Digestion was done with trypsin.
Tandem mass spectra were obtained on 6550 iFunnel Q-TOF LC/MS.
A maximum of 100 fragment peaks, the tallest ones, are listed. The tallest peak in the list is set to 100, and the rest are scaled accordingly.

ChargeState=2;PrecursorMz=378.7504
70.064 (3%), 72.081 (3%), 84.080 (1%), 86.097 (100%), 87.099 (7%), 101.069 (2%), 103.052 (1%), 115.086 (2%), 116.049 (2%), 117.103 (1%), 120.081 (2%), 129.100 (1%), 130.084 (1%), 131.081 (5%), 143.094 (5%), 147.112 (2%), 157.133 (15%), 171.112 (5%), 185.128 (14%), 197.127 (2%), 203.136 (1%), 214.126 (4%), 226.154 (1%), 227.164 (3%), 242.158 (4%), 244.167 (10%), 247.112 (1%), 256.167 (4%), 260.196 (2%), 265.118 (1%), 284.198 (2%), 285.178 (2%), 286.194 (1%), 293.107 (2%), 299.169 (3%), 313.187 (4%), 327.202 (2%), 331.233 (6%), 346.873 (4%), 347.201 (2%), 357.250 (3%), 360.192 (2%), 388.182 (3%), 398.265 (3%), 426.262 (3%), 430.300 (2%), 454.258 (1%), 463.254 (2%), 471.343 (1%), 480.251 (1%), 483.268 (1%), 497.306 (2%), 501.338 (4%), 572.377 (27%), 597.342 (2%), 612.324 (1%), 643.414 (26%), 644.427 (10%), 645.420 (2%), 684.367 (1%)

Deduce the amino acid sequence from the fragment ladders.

From precursor m/z 378.7504 and charge 2+, the neutral mass comes to 755.486 Da.

The y ions, taken from the C-terminus, build up from water plus a proton (19.018):
y1 147.112: +128.094 = K
y2 260.196: +113.084 = L/I
y3 331.233: +71.037 = A
y4 430.300: +99.067 = V
y5 501.338: +71.038 = A
y6 572.377: +71.039 = A
y7 643.414: +71.037 = A
Last y ion to MH+: 113.08 = L/I

In the b series, reading runs from the N-terminus and begins at a proton (1.007):
b2 185.128: +184.121 = maybe A + L/I; order not shown
b3 256.167: +71.039 = A
b4 327.202: +71.035 = A
b6 497.306: +170.104 = maybe A + V, or G + L/I; order not shown
Subtract the last b ion from the whole peptide (MH+, less water): 241.18 = maybe K + L/I; order not shown

Matched to IAAAVALK, 755.491 Da calc. Caveat: nothing in these steps tells L from I.

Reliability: 99%
Peaks accounted for: y1 (147.112) | y2 (260.196) | y3 (331.233) | y4 (430.300) | y5 (501.338) | y6 (572.377) | y7 (643.414) | b2 (185.128) | b3 (256.167) | b4 (327.202) | b6 (497.306) | y1-17 (130.084) | a2 (157.133) | int. AV (171.112) | int. VAL (284.198) | int. AAAV (313.187) | imm. V (72.081) | imm. K-17 (84.080) | imm. L/I (86.097) | imm. L/I M+1 (87.099)